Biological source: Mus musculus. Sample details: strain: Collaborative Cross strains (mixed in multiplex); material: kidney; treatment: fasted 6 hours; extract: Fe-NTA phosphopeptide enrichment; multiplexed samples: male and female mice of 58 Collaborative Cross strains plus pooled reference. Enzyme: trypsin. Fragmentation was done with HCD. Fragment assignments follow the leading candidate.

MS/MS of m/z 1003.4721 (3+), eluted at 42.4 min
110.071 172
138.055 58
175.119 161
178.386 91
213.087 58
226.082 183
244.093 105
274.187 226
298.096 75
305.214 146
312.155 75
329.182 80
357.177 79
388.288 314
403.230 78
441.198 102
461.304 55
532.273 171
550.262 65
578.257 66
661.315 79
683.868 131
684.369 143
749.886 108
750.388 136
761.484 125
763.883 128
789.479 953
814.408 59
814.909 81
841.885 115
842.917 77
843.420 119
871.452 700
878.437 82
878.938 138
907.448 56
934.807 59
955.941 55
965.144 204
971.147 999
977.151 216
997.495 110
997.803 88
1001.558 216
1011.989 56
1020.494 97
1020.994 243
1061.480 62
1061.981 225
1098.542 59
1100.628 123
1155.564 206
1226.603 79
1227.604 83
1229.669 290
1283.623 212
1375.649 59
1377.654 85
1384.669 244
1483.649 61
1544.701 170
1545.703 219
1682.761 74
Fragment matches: 110.071 -> H immonium; 175.119 -> y1; 213.087 -> int PD; 226.082 -> b2-H2O; 244.093 -> b2; 274.187 -> y2; 298.096 -> int HC[Carbamidomethyl]; 305.214 -> intact tag; 312.155 -> int PDV; 329.182 -> a3; 357.177 -> b3; 403.230 -> y3; 441.198 -> int PDVE; 532.273 -> y4; 578.257 -> int PDVEH; 661.315 -> y5; 683.868 -> b9^2; 684.369 -> b9^2 isotope; 761.484 -> a4; 763.883 -> b10^2; 789.479 -> b4; 814.408 -> b11^2; 814.909 -> b11^2 isotope; 842.917 -> b12^2; 843.420 -> b12^2 isotope; 871.452 -> y7; 878.437 -> b13^2; 878.938 -> b13^2 isotope; 997.803 -> precursor-NH3^3; 1001.558 -> b6; 1020.494 -> b17-H3PO4^2; 1061.480 -> y20-H3PO4^2; 1098.542 -> y10-H3PO4; 1100.628 -> b7; 1155.564 -> y11-H3PO4; 1226.603 -> y12-H3PO4; 1227.604 -> y12-H3PO4 isotope; 1229.669 -> b8; 1283.623 -> y13-H3PO4; 1384.669 -> y14-H3PO4; 1544.701 -> y15-H3PO4; 1545.703 -> y15-H3PO4 isotope
Peptide call: [Acetyl]-SNLK[TMTpro]PDVEHC[Carbamidomethyl]TGAGTGS[Phospho]PLEEEVR [0.99]
Monoisotopic mass: 3007.3919 Da | Share of listed intensity explained: 66% | Backbone bonds with an ion: 17 of 23 | Protein: RNA-binding protein with multiple splicing 2 (Rbpms2, Q8VC52) | Position in protein: 2-25